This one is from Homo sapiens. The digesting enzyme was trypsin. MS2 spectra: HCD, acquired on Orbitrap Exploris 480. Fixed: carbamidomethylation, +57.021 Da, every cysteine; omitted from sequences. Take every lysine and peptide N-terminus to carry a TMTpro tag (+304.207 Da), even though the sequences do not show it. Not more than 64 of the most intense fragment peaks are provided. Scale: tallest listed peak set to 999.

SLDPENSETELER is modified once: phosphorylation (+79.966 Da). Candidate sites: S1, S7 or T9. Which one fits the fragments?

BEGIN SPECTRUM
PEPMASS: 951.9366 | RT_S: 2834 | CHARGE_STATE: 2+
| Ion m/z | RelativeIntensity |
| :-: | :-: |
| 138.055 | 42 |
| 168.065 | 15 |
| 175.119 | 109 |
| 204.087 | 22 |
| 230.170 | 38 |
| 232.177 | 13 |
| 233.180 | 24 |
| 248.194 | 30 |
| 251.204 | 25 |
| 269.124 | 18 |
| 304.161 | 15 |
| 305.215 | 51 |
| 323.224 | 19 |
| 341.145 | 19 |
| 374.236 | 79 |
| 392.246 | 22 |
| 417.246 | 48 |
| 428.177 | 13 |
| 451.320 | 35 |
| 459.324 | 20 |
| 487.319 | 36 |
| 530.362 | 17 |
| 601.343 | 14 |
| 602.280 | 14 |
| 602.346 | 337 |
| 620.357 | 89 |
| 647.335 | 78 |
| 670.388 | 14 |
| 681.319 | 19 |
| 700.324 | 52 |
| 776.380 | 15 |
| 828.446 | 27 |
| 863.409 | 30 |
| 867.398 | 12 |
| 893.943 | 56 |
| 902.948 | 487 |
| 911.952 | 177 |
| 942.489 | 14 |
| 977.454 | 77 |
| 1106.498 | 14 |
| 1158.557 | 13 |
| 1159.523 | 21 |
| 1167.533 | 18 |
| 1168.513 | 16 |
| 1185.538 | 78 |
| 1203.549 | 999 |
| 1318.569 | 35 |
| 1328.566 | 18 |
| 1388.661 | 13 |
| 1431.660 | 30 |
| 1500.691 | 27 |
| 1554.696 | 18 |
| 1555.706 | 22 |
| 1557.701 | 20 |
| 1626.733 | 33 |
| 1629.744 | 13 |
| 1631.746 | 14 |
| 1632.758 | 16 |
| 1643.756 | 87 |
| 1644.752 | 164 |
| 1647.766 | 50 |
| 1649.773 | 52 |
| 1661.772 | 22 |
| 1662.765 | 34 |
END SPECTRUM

Ion(s) b_3 at 700.324, y_8 at 977.454 and y_10 at 1203.549: match for S1, no match for S7. There is a fit between y_5 at 647.335, y_8 at 977.454 and y_10 at 1203.549 and S1, and none between y_5 at 647.335, y_8 at 977.454 and y_10 at 1203.549 and T9. S1 is the modified position, so the peptide reads S[Phospho]LDPENSETELER.

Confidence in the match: firm, 99%
Matched peaks: y_1 +R (175.119); y_2 +E (304.161); y_3 +L (417.246); y_5 +TE (647.335); y_6 +E (776.380); y_7 +S (863.409); y_8 +N (977.454); y_9 +E (1106.498); y_10 +P (1203.549); y_10^2+ (602.280); y_11 +D (1318.569); y_12 +L (1431.660); b_3 +S[Phospho]LD (700.324); y_10-18 (1185.538); b_2-98 (487.319); b_3-98 (602.346); b_5-98 (828.446); b_6-98 (942.489); b_8-98 (1158.557); b_10-98 (1388.661); precursor-98^2+ (902.948); int. PEN (341.145); int. PENS (428.177); cleaved tag (305.215)